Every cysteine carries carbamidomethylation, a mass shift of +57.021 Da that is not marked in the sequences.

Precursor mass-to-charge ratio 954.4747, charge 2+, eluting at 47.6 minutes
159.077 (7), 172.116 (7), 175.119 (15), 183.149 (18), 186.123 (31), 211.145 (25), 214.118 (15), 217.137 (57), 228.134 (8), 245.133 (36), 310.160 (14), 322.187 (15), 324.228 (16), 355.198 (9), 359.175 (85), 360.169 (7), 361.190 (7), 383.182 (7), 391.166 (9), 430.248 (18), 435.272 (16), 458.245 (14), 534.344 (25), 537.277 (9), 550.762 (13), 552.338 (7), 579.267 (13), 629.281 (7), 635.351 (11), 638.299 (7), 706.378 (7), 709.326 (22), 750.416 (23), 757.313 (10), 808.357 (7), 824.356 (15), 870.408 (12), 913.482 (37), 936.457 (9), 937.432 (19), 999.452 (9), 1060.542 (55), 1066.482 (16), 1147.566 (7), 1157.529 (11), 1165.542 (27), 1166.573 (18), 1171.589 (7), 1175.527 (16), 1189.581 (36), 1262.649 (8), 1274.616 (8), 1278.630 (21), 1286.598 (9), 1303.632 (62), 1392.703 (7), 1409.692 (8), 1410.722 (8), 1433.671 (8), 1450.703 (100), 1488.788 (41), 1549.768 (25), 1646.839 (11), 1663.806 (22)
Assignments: {"y1": 175.119, "int NV-CO": 186.123, "int NV": 214.118, "a2": 217.137, "int IN": 228.134, "b2": 245.133, "y2": 322.187, "b3": 359.175, "int NVF": 361.190, "a4": 430.248, "y3": 435.272, "b4": 458.245, "y4": 534.344, "y6": 750.416, "y7": 913.482, "y8": 1060.542, "y9-H2O": 1171.589, "y9": 1189.581, "y10-NH3": 1286.598, "y10": 1303.632, "y11-NH3": 1433.671, "y11": 1450.703, "y12": 1549.768, "y13": 1663.806}
Call: MINVFNEFYTDVLFR (near certain)
Chemical formula: C90H130N20O24S
Theoretical neutral mass: 1906.9288 Da
Bonds covered: 12 of 14
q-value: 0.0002
Order not fixed by the main ion series: M1-I2, T10-D11

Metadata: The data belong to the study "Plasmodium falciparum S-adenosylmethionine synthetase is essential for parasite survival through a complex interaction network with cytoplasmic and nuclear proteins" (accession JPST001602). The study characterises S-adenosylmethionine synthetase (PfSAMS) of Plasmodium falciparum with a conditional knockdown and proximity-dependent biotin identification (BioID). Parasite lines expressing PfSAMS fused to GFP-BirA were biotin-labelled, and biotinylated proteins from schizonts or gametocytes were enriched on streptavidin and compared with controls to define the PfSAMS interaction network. Recorded for this sample: organism: Plasmodium falciparum; strain: NF54; extract: streptavidin pull-down of biotinylated proteins; method: nanoLC-MS/MS Orbitrap Exploris 480 DDA positive mode. The peptides result from digestion with trypsin. Fragmented by HCD.